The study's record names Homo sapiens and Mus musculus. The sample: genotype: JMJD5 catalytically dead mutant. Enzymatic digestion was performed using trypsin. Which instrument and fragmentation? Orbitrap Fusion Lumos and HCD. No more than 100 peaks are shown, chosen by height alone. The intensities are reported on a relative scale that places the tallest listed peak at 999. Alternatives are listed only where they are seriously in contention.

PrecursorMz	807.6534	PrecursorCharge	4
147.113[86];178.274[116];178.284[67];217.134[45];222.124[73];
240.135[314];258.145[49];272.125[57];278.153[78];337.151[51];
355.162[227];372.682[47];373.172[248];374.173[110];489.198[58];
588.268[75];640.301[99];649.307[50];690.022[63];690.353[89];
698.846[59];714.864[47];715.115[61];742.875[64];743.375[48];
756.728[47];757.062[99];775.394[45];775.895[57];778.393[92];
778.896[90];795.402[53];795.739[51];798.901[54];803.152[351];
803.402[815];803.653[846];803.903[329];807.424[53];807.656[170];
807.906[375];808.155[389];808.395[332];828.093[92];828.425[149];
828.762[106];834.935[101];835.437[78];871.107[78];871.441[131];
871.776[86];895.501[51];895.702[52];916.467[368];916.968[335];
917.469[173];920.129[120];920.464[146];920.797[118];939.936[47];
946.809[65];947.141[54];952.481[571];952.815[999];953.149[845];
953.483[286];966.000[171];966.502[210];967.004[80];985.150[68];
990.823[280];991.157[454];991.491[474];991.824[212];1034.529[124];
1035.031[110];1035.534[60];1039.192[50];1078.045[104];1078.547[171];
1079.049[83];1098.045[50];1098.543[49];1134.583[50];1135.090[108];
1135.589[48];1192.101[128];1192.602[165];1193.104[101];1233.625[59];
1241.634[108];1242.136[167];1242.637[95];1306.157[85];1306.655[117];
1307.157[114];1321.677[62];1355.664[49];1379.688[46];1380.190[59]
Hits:
1. EKDPFEVDLSHVYLAYTEESLRQSLMK (0.99)
PTMs: none | Formula: C144H223N35O47S | Monoisotopic mass: 3226.5856 Da | Cleavages seen: 18 of 26 | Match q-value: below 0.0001 | Source protein: Kinesin-like protein KIF3A (KIF3A, Q9Y496) | Protein's organism: Homo sapiens | Residues the ladder does not order: T17-L25
Matched peaks:
- y_1, 147.113
- b_2-H2O, 240.135
- b_2, 258.145
- y_2, 278.153
- b_3-H2O, 355.162
- b_3, 373.172
- internal-PFE, 374.173
- internal-DPFE, 489.198
- internal-PFEVD, 588.268
- b_11-H2O++, 640.301
- b_11++, 649.307
- y_17+++, 690.022
- y_17+++ isotope, 690.353
- b_12++, 698.846
- y_12++, 742.875
- y_25++++, 743.375
- y_19+++, 756.728
- y_19+++ isotope, 757.062
- y_26++++, 775.394
- y_13++, 778.393
- y_13++ isotope, 778.896
- parent-H2O++++, 803.152
- parent-NH3++++, 803.402
- parent-NH3++++ isotope, 803.653
- parent-NH3++++ 2nd isotope, 803.903
- parent++++, 807.656
- parent++++ isotope, 807.906
- parent++++ 2nd isotope, 808.155
- y_21+++, 828.093
- y_21+++ isotope, 828.425
- y_21+++ 2nd isotope, 828.762
- y_14++, 834.935
- y_14++ isotope, 835.437
- y_22+++, 871.107
- y_22+++ isotope, 871.441
- y_22+++ 2nd isotope, 871.776
- y_15++, 916.467
- y_15++ isotope, 916.968
- y_15++ 2nd isotope, 917.469
- y_23+++, 920.129
- y_23+++ isotope, 920.464
- y_23+++ 2nd isotope, 920.797
- y_24+++, 952.481
- y_24+++ isotope, 952.815
- y_24+++ 2nd isotope, 953.149
- y_24+++ 3rd isotope, 953.483
- y_16++, 966.000
- y_16++ isotope, 966.502
- y_16++ 2nd isotope, 967.004
- y_25+++, 990.823
- y_25+++ isotope, 991.157
- y_25+++ 2nd isotope, 991.491
- y_25+++ 3rd isotope, 991.824
- y_17++, 1034.529
- y_17++ isotope, 1035.031
- y_17++ 2nd isotope, 1035.534
- y_18++, 1078.045
- y_18++ isotope, 1078.547
- y_18++ 2nd isotope, 1079.049
- y_19++, 1134.583
- y_19++ isotope, 1135.090
- y_19++ 2nd isotope, 1135.589
- y_20++, 1192.101
- y_20++ isotope, 1192.602
- y_20++ 2nd isotope, 1193.104
- y_21++, 1241.634
- y_21++ isotope, 1242.136
- y_21++ 2nd isotope, 1242.637
- y_22++, 1306.157
- y_22++ isotope, 1306.655
- y_22++ 2nd isotope, 1307.157
- y_11, 1321.677
- y_23++, 1379.688
- y_23++ isotope, 1380.190